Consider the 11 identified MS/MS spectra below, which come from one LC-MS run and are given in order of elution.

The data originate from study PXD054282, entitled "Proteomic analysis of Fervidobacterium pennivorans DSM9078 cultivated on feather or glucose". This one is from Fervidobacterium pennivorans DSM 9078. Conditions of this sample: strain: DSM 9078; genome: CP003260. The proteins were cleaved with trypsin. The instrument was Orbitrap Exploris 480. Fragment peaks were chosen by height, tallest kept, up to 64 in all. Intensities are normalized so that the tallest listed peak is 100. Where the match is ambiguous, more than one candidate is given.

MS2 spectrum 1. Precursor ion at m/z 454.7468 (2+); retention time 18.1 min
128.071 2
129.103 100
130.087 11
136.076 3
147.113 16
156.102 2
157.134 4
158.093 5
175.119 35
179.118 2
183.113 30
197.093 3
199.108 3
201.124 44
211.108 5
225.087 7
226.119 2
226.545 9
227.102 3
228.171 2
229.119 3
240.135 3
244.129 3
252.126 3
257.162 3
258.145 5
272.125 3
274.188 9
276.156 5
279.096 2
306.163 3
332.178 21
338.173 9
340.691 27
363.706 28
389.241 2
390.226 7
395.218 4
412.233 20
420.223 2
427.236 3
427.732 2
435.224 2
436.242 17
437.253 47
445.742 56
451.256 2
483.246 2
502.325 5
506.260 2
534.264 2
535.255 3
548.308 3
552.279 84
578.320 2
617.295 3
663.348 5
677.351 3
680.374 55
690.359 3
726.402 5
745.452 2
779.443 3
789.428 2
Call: EVKDYVR (0.99)
Mods: none; Monoisotopic mass: 907.4763 Da; Backbone bonds with an ion: 6 of 6; From protein: Pyruvate/oxaloacetate carboxyltransferase (Ferpe_2028, H9UEY2); Order taken from the database: none
Fragment annotation: 136.076 Imm-Y, 158.093 y1-17, 175.119 y1, 201.124 a2, 211.108 b2-18, 228.171 int. VK, 229.119 b2, 244.129 int. KD, 257.162 y2-17, 274.188 y2, 279.096 int. DY, 332.178 y5-17^2, 340.691 y5^2, 390.226 y6^2, 420.223 y3-17, 437.253 y3, 445.742 precursor-18^2, 506.260 int. VKDY, 534.264 y4-18, 535.255 y4-17, 552.279 y4, 617.295 b5-18, 663.348 y5-17, 680.374 y5, 779.443 y6

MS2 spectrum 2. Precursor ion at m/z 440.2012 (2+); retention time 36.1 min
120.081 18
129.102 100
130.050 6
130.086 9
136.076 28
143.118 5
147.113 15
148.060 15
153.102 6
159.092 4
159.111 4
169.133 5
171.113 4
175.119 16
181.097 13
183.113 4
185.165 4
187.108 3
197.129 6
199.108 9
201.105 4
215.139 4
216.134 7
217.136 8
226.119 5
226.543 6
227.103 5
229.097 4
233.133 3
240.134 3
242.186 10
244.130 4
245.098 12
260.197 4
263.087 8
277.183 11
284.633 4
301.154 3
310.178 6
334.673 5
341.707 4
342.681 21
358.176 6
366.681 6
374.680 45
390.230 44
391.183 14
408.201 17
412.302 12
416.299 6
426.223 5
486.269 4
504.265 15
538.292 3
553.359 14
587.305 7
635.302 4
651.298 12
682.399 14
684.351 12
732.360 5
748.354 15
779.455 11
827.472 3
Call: MPM[Oxidation]LKDE (0.90); else M[Oxidation]PMLKDE (0.05)
Mods: oxidation on M3; Monoisotopic mass: 878.3878 Da; Backbone bonds with an ion: 6 of 6; From protein: Urocanate hydratase (hutU, H9UEG2); Order taken from the database: none
Fragment annotation (top candidate): 130.050 y1-18, 148.060 y1, 201.105 a2, 229.097 b2, 263.087 y2, 342.681 y6-64^2, 358.176 int. PM[Oxidation]L, 374.680 y6^2, 391.183 y3, 408.201 precursor-64^2, 504.265 y4, 587.305 y5-64, 651.298 y5, 684.351 y6-64, 748.354 y6

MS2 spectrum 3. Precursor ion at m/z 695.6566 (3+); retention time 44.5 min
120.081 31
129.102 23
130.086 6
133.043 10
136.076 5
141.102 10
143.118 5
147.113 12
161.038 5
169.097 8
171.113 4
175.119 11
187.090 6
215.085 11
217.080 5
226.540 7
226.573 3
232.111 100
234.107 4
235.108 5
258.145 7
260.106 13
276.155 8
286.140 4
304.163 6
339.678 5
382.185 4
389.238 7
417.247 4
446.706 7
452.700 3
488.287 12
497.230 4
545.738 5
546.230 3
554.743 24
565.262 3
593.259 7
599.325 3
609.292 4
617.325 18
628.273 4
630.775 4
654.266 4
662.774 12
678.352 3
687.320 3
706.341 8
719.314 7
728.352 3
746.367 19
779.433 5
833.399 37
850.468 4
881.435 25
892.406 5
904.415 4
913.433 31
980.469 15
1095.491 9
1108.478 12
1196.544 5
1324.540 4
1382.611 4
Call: C[Carbamidomethyl]VPC[Carbamidomethyl]REGTM[Oxidation]QAYNILEK (0.90)
Mods: carbamidomethylation on C1, carbamidomethylation on C4 and oxidation on M9; Monoisotopic mass: 2083.9489 Da; Backbone bonds with an ion: 6 of 16; From protein: NADH:ubiquinone oxidoreductase, NADH-binding (51 kD) subunit (Ferpe_0861, H9UBT2); Order taken from the database: C1-V2, P3-Q10, Y12-I14
Fragment annotation: 129.102 y1-18, 130.086 y1-17, 133.043 a1, 136.076 Imm-Y, 147.113 y1, 232.111 a2, 258.145 y2-18, 260.106 b2, 276.155 y2, 389.238 y3, 609.292 y15^3, 779.433 y6, 850.468 y7, 881.435 y15-64^2, 913.433 y15^2
Likely also present: FGHNHLGETDFSEEAIER, charge 3, m/z 696.65; its peaks: 175.119 y1, 304.163 y2, 417.247 y3, 593.259 b5, 617.325 y5, 706.341 b6, 746.367 y6, 833.399 y7, 892.406 b8, 980.469 y8, 1095.491 y9, 1108.478 b10, 1196.544 y10, 1382.611 y12

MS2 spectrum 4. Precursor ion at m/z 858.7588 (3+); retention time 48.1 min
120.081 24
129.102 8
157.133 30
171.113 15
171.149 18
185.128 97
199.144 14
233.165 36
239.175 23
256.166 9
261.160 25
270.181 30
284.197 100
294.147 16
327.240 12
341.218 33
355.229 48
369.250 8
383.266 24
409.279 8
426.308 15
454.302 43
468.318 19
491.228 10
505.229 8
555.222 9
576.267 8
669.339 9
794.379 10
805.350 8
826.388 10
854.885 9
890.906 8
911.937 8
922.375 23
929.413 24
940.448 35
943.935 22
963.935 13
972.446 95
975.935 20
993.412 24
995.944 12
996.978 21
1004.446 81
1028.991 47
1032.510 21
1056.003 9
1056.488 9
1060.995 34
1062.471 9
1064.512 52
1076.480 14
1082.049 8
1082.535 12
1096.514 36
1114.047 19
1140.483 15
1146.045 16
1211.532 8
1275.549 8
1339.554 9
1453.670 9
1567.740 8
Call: LAVVAIGGNAVNRPGEEATAENM[Oxidation]M[Oxidation]K (0.90)
Mods: oxidation on M23 and oxidation on M24; Monoisotopic mass: 2573.2578 Da; Backbone bonds with an ion: 11 of 24; From protein: Carbamate kinase (Ferpe_2062, H9UF15); Order taken from the database: L1-A2, G8-A10, N12-R13, P14-E21, N22-M23, M24-K25
Fragment annotation: 129.102 y1-18, 157.133 a2, 185.128 b2, 270.181 int. AVV, 284.197 b3, 294.147 y2, 341.218 int. AVVA, 383.266 b4, 426.308 a5, 454.302 b5, 491.228 y4-64, 555.222 y4, 805.350 y14^2, 854.885 y15^2, 943.935 y18-64^2, 972.446 y19-64^2, 975.935 y18^2, 995.944 y19-17^2, 1004.446 y19^2, 1028.991 y20-64^2, 1060.995 y20^2, 1064.512 y21-64^2, 1096.514 y21^2, 1114.047 y22-64^2, 1146.045 y22^2, 1275.549 y12-64, 1339.554 y12

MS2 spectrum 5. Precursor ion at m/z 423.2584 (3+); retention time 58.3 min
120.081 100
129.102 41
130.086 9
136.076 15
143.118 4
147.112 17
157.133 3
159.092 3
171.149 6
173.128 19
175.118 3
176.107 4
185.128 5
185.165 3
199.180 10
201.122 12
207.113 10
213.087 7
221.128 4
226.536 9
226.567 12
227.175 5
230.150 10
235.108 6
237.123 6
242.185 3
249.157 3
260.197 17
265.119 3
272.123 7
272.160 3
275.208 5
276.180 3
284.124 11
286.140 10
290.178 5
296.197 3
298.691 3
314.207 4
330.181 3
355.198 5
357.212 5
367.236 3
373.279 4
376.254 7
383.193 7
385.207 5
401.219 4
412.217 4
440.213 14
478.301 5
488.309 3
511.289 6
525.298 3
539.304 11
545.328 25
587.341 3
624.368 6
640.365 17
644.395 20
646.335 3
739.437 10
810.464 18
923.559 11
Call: IKPDAVVGDIIK (0.99)
Mods: none; Monoisotopic mass: 1266.7547 Da; Backbone bonds with an ion: 8 of 11; From protein: Transcription termination/antitermination protein NusA (nusA, H9UC04); Order taken from the database: I1-K2, P3-A5
Fragment annotation: 129.102 y1-18, 130.086 y1-17, 147.112 y1, 242.185 b2, 260.197 y2, 373.279 y3, 488.309 y4, 525.298 b5, 545.328 y5, 624.368 b6, 644.395 y6
Likely also present: FSILAVTYTKK, charge 3, m/z 424.25; its peaks: 235.108 b2, 275.208 y2, 376.254 y3, 640.365 y5, 739.437 y6, 810.464 y7, 923.559 y8

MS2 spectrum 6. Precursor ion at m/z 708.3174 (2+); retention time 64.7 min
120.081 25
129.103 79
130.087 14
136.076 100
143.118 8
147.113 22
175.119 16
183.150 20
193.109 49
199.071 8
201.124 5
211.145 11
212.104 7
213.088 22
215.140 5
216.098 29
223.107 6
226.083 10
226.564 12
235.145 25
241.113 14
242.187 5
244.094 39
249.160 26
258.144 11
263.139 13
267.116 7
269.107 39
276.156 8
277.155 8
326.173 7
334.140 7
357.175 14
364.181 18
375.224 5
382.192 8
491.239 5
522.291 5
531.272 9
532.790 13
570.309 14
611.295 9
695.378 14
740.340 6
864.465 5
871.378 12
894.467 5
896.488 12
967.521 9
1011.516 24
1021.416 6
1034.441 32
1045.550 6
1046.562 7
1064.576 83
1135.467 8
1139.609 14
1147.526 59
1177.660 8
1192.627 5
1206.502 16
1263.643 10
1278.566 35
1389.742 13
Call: HMLYMEWYSR (0.99)
Mods: none; Monoisotopic mass: 1414.6162 Da; Backbone bonds with an ion: 7 of 9; From protein: Polyamine aminopropyltransferase (speE, H9UE58); Order taken from the database: W7-S9
Fragment annotation: 136.076 Imm-Y, 175.119 y1, 241.113 a2, 269.107 b2, 364.181 b3-18, 382.192 b3, 611.295 y4, 740.340 y5, 871.378 y6, 1034.441 y7, 1147.526 y8, 1278.566 y9

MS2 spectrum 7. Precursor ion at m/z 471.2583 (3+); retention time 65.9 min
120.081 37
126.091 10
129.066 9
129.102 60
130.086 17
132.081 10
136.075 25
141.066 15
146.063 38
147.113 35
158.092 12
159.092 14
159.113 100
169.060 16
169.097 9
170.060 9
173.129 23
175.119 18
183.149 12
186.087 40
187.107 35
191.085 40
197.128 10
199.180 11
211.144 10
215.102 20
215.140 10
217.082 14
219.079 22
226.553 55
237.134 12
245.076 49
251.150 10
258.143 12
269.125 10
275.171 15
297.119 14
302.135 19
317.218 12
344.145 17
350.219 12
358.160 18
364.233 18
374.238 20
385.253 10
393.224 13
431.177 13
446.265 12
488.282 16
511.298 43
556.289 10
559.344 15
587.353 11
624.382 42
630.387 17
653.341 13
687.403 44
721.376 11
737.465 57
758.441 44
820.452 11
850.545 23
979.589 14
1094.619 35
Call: MSVDEIIIHVQK (0.99)
Mods: none; Monoisotopic mass: 1410.7541 Da; Backbone bonds with an ion: 10 of 11; From protein: UvrABC system protein A (uvrA, H9U9L4); Order taken from the database: M1-S2
Fragment annotation: 129.102 y1-18, 130.086 y1-17, 147.113 y1, 191.085 a2, 219.079 b2, 258.143 y2-17, 275.171 y2, 302.135 int. SVD, 344.145 int. VDE, 350.219 int. IHV, 358.160 int. DEI, 364.233 int. IIH, 374.238 y3, 431.177 int. SVDE, 511.298 y4, 624.382 y5, 737.465 y6, 850.545 y7, 979.589 y8, 1094.619 y9

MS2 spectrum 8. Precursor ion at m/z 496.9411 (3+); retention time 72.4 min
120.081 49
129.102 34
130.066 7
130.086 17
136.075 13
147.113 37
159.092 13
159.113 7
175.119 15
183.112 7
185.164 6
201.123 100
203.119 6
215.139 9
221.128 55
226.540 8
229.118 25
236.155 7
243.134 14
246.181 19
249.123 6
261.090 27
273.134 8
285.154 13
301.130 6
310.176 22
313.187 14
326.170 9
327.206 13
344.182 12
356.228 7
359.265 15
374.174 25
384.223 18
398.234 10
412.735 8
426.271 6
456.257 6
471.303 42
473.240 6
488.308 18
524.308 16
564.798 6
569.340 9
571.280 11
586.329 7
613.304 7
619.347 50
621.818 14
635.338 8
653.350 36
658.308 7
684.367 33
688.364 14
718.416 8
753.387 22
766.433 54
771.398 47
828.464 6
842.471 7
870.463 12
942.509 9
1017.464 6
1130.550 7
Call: LGRIEDSVMELVK (0.99)
Mods: none; Monoisotopic mass: 1487.8018 Da; Backbone bonds with an ion: 9 of 12; From protein: Tetratricopeptide repeat protein (Ferpe_1284, H9UCX1); Order taken from the database: G2-E5
Fragment annotation: 129.102 y1-18, 130.086 y1-17, 147.113 y1, 246.181 y2, 310.176 y5^2, 359.265 y3, 374.174 int. MEL, 456.257 int. GRIE, 473.240 int. VMEL, 488.308 y4, 569.340 b5, 619.347 y5, 684.367 b6, 688.364 y12^2, 718.416 y6, 753.387 b7-18, 771.398 b7, 842.471 a8, 870.463 b8, 1130.550 b10

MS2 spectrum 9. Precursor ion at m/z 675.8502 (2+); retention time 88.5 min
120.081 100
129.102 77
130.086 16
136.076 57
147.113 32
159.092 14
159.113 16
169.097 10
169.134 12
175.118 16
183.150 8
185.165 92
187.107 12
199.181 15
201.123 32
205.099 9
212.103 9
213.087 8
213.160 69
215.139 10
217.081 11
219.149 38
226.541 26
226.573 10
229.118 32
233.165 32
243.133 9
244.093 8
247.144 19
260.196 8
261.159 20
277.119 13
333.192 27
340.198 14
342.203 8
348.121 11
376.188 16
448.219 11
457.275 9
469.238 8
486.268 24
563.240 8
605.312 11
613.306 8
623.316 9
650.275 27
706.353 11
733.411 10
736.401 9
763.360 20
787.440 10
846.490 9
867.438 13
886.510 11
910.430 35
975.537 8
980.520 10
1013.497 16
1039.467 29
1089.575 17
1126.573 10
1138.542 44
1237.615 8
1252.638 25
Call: IVVEFLSDDWK (0.99)
Mods: none; Monoisotopic mass: 1349.6867 Da; Backbone bonds with an ion: 10 of 10; From protein: Metalloendopeptidase-like membrane protein (Ferpe_0361, H9UAF8); Order taken from the database: none
Fragment annotation: 120.081 Imm-F, 129.102 y1-18, 130.086 y1-17, 147.113 y1, 159.092 Imm-W, 185.165 a2, 201.123 int. LS, 213.160 b2, 229.118 int. VE, 233.165 int. FL-28, 261.159 int. FL, 277.119 int. EF, 333.192 y2, 376.188 int. VEF, 448.219 y3, 563.240 y4, 650.275 y5, 763.360 y6, 910.430 y7, 1039.467 y8, 1138.542 y9, 1237.615 y10
Likely also present: VSETMDIYNEIKSELEK, charge 3, m/z 676.66; its peaks: 187.107 b2, 605.312 y5, 733.411 y6, 846.490 y7, 975.537 y8, 1089.575 y9, 1252.638 y10

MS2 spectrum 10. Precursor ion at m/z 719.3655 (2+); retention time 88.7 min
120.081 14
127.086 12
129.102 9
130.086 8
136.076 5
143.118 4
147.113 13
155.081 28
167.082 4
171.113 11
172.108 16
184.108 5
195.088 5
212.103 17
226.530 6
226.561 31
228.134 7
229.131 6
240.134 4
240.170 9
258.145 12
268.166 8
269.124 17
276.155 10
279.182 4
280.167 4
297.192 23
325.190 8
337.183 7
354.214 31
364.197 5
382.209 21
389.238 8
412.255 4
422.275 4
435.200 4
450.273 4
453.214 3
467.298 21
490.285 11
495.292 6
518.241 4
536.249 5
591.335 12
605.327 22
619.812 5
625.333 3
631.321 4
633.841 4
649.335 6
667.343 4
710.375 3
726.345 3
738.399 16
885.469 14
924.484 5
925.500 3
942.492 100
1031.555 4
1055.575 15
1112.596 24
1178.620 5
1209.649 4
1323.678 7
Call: QMFGEVINMLQK (0.90)
Mods: none; Monoisotopic mass: 1436.7156 Da; Backbone bonds with an ion: 3 of 11; From protein: Phosphate-specific transport system accessory protein PhoU (Ferpe_1798, H9UEA8); Order taken from the database: Q1-M2, G4-Q11
Fragment annotation: 120.081 Imm-F, 129.102 y1-18, 130.086 y1-17, 147.113 y1, 258.145 y2-17, 1031.555 y9, 1178.620 y10

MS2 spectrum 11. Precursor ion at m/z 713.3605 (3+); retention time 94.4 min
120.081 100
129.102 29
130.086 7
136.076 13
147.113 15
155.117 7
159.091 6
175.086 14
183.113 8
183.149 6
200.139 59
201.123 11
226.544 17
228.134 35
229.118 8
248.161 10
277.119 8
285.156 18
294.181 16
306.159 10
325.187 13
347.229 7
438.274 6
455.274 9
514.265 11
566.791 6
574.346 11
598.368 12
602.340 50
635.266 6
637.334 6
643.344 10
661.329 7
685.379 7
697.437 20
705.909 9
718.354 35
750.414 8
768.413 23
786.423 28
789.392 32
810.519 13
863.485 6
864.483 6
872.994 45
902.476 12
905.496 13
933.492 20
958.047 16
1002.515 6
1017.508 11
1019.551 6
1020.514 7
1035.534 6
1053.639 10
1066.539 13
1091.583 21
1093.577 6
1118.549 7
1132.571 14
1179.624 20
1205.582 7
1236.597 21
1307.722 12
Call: RLQGFPSFSTDLAGFGYFK (0.99)
Mods: none; Monoisotopic mass: 2137.0633 Da; Backbone bonds with an ion: 13 of 18; From protein: RNA 2',3'-cyclic phosphodiesterase (Ferpe_1650, H9UDW5); Order taken from the database: R1-G4, P6-S7, G16-Y17
Fragment annotation: 120.081 Imm-F, 129.102 y1-18, 130.086 y1-17, 136.076 Imm-Y, 147.113 y1, 201.123 int. DL-28, 229.118 int. DL, 294.181 y2, 455.274 b4, 514.265 y4, 574.346 a5, 602.340 b5, 635.266 int. PSFSTD, 661.329 y5, 718.354 y6, 768.413 b7-18, 786.423 b7, 789.392 y7, 902.476 y8, 905.496 a8, 933.492 b8, 1002.515 b9-18, 1017.508 y9, 1118.549 y10, 1205.582 y11, 1236.597 b11